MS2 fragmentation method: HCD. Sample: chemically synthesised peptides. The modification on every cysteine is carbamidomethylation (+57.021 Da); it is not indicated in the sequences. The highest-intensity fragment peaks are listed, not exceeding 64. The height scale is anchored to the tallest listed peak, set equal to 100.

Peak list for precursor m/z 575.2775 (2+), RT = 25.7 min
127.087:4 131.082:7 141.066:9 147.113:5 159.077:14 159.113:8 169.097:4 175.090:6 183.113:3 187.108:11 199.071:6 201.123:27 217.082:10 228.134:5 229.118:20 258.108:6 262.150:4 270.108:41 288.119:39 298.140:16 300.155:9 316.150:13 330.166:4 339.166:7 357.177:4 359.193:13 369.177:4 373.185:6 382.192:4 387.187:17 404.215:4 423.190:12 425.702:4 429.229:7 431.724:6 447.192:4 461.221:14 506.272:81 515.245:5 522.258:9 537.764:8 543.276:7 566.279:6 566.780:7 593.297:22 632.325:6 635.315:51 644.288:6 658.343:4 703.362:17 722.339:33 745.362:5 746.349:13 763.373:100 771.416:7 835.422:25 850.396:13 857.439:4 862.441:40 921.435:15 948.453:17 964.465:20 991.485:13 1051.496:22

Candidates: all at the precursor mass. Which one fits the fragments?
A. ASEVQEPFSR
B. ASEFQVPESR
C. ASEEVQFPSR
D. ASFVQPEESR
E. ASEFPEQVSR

Answer A: ASEVQEPFSR.

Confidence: almost certain
Fragment matches: a2 (131.082), b2-18 (141.066), b2 (159.077), int(SE-18) (199.071), int(EV-28) (201.123), int(SE) (217.082), int(VQ) (228.134), int(EV) (229.118), int(QE) (258.108), y2 (262.150), b3-18 (270.108), b3 (288.119), int(SEV-18) (298.140), int(SEV) (316.150), int(EVQ-18) (339.166), int(EVQ) (357.177), a4 (359.193), b4-18 (369.177), y6-18^2 (373.185), y6^2 (382.192), b4 (387.187), y7^2 (431.724), y4 (506.272), b5 (515.245), prec-18^2 (566.279), prec-18^2+i (566.780), y5 (635.315), b6 (644.288), y6-18 (745.362), y6-17 (746.349), y6 (763.373), y7 (862.441), y8 (991.485)